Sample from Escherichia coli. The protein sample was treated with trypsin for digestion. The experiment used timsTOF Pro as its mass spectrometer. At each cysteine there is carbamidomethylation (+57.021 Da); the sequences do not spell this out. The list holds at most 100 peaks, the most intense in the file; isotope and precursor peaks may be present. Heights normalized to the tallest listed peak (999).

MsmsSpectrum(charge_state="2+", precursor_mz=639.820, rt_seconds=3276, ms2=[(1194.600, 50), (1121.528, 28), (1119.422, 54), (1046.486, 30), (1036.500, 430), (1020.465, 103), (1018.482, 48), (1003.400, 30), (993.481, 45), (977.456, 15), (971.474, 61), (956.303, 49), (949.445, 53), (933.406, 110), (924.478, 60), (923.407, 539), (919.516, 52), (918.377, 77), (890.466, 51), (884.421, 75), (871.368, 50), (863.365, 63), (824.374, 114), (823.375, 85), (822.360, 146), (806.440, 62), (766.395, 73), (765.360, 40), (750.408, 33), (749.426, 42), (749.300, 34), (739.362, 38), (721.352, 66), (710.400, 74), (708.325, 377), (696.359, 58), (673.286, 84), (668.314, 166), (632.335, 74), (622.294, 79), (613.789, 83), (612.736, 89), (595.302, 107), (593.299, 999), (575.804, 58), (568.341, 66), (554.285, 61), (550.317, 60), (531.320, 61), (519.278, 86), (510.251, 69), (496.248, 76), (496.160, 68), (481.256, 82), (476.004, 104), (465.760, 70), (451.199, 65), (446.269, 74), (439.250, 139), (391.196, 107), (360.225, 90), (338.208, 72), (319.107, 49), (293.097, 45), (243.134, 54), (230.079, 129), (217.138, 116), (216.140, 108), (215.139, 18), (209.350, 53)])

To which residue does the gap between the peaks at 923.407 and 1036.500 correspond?
Measured gap 113.093 versus residue mass 113.084: a match to leucine or isoleucine (L/I).

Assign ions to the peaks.
215.139,a2
243.134,b2
338.208,b3-H2O
439.250,b4-H2O
496.248,y4
554.285,b5-NH3
593.299,y5
668.314,b6-H2O
708.325,y6
765.360,b7-H2O
822.360,y7
923.407,y8
1018.482,y9-H2O
1036.500,y9

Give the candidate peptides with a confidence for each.
1. ELLTNDPFSSR (high, 99%)